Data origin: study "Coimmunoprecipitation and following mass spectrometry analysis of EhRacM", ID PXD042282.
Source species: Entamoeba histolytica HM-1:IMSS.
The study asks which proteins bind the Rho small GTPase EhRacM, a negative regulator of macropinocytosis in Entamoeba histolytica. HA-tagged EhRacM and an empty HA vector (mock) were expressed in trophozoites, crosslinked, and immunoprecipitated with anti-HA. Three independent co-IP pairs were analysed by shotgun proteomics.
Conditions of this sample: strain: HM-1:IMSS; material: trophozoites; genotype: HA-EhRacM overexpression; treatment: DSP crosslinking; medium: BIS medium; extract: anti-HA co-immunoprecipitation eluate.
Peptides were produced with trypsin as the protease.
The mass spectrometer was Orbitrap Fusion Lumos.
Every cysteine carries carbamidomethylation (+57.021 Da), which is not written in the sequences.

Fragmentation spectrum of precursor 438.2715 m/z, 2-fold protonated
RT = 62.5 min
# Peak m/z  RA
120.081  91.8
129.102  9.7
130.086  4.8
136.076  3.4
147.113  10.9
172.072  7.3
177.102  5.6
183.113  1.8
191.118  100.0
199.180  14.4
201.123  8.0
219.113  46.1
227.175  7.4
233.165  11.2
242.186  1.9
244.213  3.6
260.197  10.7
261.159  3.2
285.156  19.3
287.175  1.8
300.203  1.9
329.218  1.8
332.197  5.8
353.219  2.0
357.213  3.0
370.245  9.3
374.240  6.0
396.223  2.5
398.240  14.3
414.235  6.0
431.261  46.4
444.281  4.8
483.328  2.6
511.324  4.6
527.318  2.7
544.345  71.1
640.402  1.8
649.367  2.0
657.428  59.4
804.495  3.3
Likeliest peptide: AFIIGNLK
Conf.: 99%
Competing matches: none close
Modifications: none
Chemical formula: C42H70N10O10
Theoretical neutral mass: 874.5276 Da
Precursor mass error: +0.9 ppm
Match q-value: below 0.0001
Taxon: Entamoeba histolytica
Measured neutral mass: 874.528 Da
Residues the ladder does not order: none
Fragment ions: 120.08 imm(F), 129.10 y1-18, 130.09 y1-17, 147.11 y1, 172.07 int(GN), 191.12 a2, 199.18 int(II-28), 219.11 b2, 227.18 int(II), 233.17 int(FI-28), 242.19 y2-18, 260.20 y2, 261.16 int(FI), 285.16 int(IGN), 329.22 y6^2, 332.20 b3, 357.21 y3-17, 374.24 y3, 398.24 int(IIGN), 414.24 y4-17, 431.26 y4, 527.32 y5-17, 544.35 y5, 640.40 y6-17, 657.43 y6, 804.50 y7